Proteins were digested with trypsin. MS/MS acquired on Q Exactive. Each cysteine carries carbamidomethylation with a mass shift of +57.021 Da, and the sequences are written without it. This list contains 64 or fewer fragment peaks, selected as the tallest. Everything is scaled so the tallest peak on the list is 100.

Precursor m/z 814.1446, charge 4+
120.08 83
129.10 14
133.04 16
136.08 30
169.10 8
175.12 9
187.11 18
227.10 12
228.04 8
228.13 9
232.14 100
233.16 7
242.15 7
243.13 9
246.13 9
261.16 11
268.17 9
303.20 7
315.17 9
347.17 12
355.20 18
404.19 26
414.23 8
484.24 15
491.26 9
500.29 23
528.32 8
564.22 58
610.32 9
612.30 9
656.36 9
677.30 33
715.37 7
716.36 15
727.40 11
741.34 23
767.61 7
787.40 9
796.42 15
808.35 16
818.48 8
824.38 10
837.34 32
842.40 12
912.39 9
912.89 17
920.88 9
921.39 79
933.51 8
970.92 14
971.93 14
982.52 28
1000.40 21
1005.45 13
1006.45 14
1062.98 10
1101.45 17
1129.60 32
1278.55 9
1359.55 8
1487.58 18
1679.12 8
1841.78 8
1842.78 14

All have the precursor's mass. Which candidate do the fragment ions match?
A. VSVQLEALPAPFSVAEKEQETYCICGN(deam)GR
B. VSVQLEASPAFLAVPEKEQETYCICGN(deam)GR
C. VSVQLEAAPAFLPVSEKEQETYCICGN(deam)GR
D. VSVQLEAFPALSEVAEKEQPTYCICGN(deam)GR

(B)
Counting the matched b and y ions gives 15 for A, 22 for B, 15 for C and 14 for D.

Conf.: 0.99
Ions assigned: 120.08 is immonium F, 133.04 is immonium C(cam), 136.08 is immonium Y, 169.10 is b2-H2O, 175.12 is y1, 187.11 is b2, 227.10 is int. PE, 228.13 is int. VQ, 232.14 is y2, 233.16 is int. FL-CO, 242.15 is int. QL, 243.13 is int. LE, 261.16 is int. FL, 268.17 is b3-H2O, 315.17 is int. SVQ, 347.17 is y3, 355.20 is int. PEK, 404.19 is y4, 414.23 is b4, 484.24 is int. PEKE, 500.29 is int. PAFLA, 564.22 is y5, 612.30 is int. PEKEQ, 656.36 is b6, 677.30 is y6, 727.40 is b7, 741.34 is int. PEKEQE, 796.42 is b8-H2O, 808.35 is y13 2+, 837.34 is y7, 912.39 is y15-H2O 2+, 912.89 is y15-NH3 2+, 921.39 is y15 2+, 970.92 is y16 2+, 982.52 is b10, 1000.40 is y8, 1006.45 is y17 2+, 1062.98 is y18 2+, 1101.45 is y9, 1129.60 is b11, 1487.58 is y12, 1841.78 is y15, 1842.78 is y15 13C